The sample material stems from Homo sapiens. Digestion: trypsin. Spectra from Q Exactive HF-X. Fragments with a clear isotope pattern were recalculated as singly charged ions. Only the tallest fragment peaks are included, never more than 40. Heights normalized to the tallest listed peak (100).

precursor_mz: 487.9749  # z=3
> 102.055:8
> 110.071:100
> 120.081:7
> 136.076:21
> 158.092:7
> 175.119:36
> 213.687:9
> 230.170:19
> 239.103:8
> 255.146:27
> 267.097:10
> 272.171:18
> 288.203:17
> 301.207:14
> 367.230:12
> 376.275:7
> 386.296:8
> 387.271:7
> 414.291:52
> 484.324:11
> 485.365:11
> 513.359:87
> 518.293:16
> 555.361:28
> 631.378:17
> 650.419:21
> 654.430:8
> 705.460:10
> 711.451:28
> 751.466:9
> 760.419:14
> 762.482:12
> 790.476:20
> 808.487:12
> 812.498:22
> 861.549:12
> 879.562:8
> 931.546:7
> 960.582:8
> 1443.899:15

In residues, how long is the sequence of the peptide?
It contains 12 residues.

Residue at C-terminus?
R (arginine).

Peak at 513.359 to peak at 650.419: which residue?
The residue mass of histidine (H) is 137.059, which matches the gap of 137.060.

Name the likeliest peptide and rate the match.
[+229.1629]-ALVHTGVALVPR
Conf.: 99%
Also possible: none in contention

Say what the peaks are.
175.119 -> y1; 272.171 -> y2; 484.324 -> y4; 555.361 -> y5; 654.430 -> y6; 711.451 -> y7; 812.498 -> y8; 301.207 -> b1; 414.291 -> b2; 513.359 -> b3; 650.419 -> b4; 751.466 -> b5; 808.487 -> b6; 158.092 -> y1-NH3; 255.146 -> y2-NH3; 931.546 -> y9-H2O; 367.230 -> b5-H2O^2+; 790.476 -> b6-H2O; 960.582 -> b8-H2O; 386.296 -> a2; 485.365 -> a3; 110.071 -> Imm-H; 230.170 -> tag ion